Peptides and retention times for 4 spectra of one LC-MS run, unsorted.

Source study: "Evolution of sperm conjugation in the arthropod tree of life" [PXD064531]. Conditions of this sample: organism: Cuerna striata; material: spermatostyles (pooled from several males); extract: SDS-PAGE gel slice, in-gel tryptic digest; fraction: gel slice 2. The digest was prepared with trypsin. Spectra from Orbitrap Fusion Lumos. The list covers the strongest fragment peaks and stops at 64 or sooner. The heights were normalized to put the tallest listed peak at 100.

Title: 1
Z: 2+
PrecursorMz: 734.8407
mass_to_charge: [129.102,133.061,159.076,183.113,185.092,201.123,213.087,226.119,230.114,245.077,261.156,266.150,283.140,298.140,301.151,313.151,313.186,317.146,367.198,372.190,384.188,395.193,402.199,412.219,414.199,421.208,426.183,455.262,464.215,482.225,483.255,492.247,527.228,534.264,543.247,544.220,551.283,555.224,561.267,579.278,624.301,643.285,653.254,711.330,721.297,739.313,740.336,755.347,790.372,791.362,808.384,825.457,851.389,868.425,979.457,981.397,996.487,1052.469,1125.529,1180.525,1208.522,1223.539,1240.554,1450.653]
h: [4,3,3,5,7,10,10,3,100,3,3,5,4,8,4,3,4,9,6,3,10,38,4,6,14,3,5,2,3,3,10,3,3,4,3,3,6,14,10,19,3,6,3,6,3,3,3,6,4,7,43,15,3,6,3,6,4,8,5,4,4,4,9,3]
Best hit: TGAATVC[+57.0215]PPAEPSPN (99%)
Peak labels: y(1) (133.061) | b(2) (159.076) | internal TV-H2O (183.113) | internal PS (185.092) | internal TV (201.123) | y(2)-NH3 (213.087) | b(3) (230.114) | internal PPA (266.150) | b(4)-H2O (283.140) | internal PAE (298.140) | b(4) (301.151) | y(3) (317.146) | b(5)-H2O (384.188) | internal PPAE (395.193) | b(5) (402.199) | y(4) (414.199) | internal C[+57.0215]PPA (426.183) | internal PAEPS (482.225) | b(6)-H2O (483.255) | internal PPAEP (492.247) | y(5) (543.247) | internal PPAEPS (579.278) | b(7)-H2O (643.285) | y(7) (711.330) | b(8)-H2O (740.336) | y(8)-H2O (790.372) | y(8)-NH3 (791.362) | y(8) (808.384)
tR = 55.7 min

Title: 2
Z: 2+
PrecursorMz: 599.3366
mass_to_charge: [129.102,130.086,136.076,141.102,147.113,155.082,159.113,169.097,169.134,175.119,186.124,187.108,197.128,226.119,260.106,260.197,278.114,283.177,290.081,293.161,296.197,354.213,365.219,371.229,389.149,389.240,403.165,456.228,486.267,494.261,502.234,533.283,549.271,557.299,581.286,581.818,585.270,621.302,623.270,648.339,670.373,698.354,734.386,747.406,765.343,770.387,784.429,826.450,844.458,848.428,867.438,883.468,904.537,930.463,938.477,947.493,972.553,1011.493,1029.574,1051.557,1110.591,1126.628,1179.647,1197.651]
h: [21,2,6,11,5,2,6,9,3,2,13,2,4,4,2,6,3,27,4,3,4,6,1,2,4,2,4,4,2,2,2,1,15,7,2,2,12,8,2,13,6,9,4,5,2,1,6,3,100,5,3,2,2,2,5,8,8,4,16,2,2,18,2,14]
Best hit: APGKPVVC[+57.0215]ELK (99%)
Peak labels: y(1)-H2O (129.102) | y(1)-NH3 (130.086) | a(2) (141.102) | y(1) (147.113) | internal PG (155.082) | b(2) (169.097) | internal PV-CO (169.134) | internal GK (186.124) | internal PV (197.128) | b(3) (226.119) | internal VC[+57.0215] (260.106) | y(2) (260.197) | internal PGK (283.177) | internal C[+57.0215]E (290.081) | internal PVV (296.197) | b(4) (354.213) | y(3)-H2O (371.229) | internal VC[+57.0215]E (389.149) | y(3) (389.240) | internal C[+57.0215]EL (403.165) | internal PVVC[+57.0215] (456.228) | internal VC[+57.0215]EL (502.234) | y(4) (549.271) | internal PVVC[+57.0215]E (585.270) | y(5) (648.339) | internal PVVC[+57.0215]EL (698.354) | y(6) (747.406) | y(7)-H2O (826.450) | y(7) (844.458) | b(9) (938.477) | y(8) (972.553) | y(9) (1029.574) | b(10) (1051.557) | y(10) (1126.628)
tR = 59.2 min

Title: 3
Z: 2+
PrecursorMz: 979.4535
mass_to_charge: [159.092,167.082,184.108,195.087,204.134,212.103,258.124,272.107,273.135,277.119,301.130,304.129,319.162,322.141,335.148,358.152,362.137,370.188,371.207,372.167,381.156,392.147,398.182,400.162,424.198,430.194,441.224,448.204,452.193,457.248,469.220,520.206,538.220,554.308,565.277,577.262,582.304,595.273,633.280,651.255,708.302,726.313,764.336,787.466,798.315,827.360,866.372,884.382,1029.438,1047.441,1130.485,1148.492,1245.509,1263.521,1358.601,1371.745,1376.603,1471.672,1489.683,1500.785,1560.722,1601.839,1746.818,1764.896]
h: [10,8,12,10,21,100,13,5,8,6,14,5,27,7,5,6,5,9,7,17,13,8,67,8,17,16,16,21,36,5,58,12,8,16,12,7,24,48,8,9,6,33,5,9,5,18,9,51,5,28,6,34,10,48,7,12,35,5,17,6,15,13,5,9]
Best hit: PNWALIDTYGTMFEDGK (85%) / NPWALIDTYGTMFEDGK (15%)
The order of two neighbouring residues is in doubt.
Peak labels (best match): imm W (159.092) | a(2) (184.108) | y(2) (204.134) | b(2) (212.103) | internal WA (258.124) | internal NW-CO (273.135) | internal FE (277.119) | internal NW (301.130) | internal TYG-H2O (304.129) | y(3) (319.162) | internal TYG (322.141) | a(3) (370.188) | internal WAL (371.207) | internal NWA (372.167) | b(3)-NH3 (381.156) | internal FED (392.147) | b(3) (398.182) | y(4)-H2O (430.194) | a(4) (441.224) | y(4) (448.204) | b(4)-NH3 (452.193) | b(4) (469.220) | a(5) (554.308) | b(5)-NH3 (565.277) | y(5)-H2O (577.262) | b(5) (582.304) | y(5) (595.273) | y(6)-H2O (708.302) | y(6) (726.313) | y(7) (827.360) | y(8)-H2O (866.372) | y(8) (884.382) | y(9)-H2O (1029.438) | y(9) (1047.441) | y(10)-H2O (1130.485) | y(10) (1148.492) | y(11)-H2O (1245.509) | y(11) (1263.521) | y(12)-H2O (1358.601) | y(12) (1376.603) | y(13)-H2O (1471.672) | y(13) (1489.683) | y(14) (1560.722) | y(15) (1746.818)
tR = 106.4 min

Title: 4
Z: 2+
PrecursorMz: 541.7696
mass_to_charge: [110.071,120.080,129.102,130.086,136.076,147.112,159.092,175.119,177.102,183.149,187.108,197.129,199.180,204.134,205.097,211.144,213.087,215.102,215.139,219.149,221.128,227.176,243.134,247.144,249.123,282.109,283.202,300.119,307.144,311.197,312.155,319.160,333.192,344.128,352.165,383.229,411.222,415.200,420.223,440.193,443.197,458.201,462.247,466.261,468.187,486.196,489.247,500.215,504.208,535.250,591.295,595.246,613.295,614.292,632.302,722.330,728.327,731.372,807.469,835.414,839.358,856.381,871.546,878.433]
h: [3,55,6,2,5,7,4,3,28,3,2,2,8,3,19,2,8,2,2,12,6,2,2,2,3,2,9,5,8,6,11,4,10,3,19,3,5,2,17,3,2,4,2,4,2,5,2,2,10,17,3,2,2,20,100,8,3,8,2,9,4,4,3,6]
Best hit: GFFVPN[+0.9840]SWK (99%)
Peak labels: imm F (120.080) | y(1)-H2O (129.102) | y(1)-NH3 (130.086) | y(1) (147.112) | imm W (159.092) | a(2) (177.102) | internal VP (197.129) | b(2) (205.097) | internal PN[+0.9840] (213.087) | internal FV-CO (219.149) | internal FV (247.144) | internal PN[+0.9840]S-H2O (282.109) | internal PN[+0.9840]S (300.119) | internal VPN[+0.9840] (312.155) | y(2) (333.192) | b(3) (352.165) | y(3) (420.223) | internal PN[+0.9840]SW (486.196) | y(4) (535.250) | y(5)-H2O (614.292) | y(5) (632.302) | y(6) (731.372) | y(7) (878.433)
tR = 85.0 min